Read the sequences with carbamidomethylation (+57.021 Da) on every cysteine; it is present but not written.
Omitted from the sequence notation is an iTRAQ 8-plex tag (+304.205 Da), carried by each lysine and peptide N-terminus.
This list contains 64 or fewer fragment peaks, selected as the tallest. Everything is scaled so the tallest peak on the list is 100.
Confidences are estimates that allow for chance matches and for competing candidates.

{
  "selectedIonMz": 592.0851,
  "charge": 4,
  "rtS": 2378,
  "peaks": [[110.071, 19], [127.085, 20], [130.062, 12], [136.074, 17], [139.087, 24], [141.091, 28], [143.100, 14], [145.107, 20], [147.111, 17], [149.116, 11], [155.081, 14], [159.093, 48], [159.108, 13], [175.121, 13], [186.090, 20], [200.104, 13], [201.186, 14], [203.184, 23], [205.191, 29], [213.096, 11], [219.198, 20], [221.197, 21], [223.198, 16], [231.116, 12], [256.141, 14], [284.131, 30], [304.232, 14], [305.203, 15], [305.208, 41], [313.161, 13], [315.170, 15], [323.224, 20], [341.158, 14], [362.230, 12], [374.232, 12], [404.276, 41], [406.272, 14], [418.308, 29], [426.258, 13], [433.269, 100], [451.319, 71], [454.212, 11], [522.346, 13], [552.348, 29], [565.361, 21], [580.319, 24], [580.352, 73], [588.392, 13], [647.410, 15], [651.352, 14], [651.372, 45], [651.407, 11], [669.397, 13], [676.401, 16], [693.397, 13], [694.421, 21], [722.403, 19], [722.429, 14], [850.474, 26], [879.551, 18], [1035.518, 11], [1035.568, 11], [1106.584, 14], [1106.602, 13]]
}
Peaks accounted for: 451.319 [y1]; 565.361 [y2]; 433.269 [b1]; 651.372 [b3]; 722.403 [b4]; 850.474 [b5]; 1035.568 [b7]; 1106.584 [b8]; 676.401 [y3-NH3]; 552.348 [a2]; 694.421 [a4]; 341.158 [int GPW]; 159.093 [imm(W)]
Candidates, best first:
1. QFAAQANAIGPWIQNK: 99%
Calculated monoisotopic mass: 2364.3164 Da
Mass error: -2.1 ppm
Explained intensity: 32%
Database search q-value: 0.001
Protein match: Actinin alpha 2 (ACTN2, A0ABI7XGL5)
Species: Felis catus
Neutral mass: 2364.311 Da

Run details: The sample was prepared from Felis catus. Experimental condition: time: 7 days post-infection. Cleaved with trypsin. The instrument in this experiment was TripleTOF 5600.